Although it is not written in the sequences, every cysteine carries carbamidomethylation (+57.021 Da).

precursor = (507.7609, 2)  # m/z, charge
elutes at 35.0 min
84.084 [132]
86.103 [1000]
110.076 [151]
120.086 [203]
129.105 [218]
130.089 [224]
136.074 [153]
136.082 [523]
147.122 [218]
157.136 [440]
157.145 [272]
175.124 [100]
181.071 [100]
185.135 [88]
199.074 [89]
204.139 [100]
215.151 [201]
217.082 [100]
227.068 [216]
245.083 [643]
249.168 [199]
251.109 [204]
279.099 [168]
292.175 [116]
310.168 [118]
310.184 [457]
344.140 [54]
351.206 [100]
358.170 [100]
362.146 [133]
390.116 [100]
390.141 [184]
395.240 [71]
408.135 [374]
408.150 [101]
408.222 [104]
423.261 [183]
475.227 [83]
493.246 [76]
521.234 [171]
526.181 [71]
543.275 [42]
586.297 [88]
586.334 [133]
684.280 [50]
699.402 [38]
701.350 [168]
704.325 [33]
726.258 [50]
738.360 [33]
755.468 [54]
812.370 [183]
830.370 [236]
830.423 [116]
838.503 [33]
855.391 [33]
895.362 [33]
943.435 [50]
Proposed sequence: AIEDYLYK
Conf.: 99%
Mods: none
Chemical formula: C48H71N9O15
Theoretical neutral mass: 1013.5070 Da
Error: +0.3 ppm
Protein's organism: Helicobacter pylori
Observed mass: 1013.507 Da
Ion assignments: 310.184 [y2], 423.261 [y3], 586.334 [y4], 701.350 [y5], 830.370 [y6], 185.135 [b2], 129.105 [y1-H2O], 130.089 [y1-NH3], 812.370 [y6-H2O], 157.136 [a2], 358.170 [int(IED)], 408.150 [int(EDY)], 521.234 [int(IEDY)], 84.084 [imm(K-NH3)], 136.074 [imm(Y)]

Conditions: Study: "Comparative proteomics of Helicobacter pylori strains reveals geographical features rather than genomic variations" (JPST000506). Sample conditions: organism: Helicobacter pylori. Digestion protease: trypsin.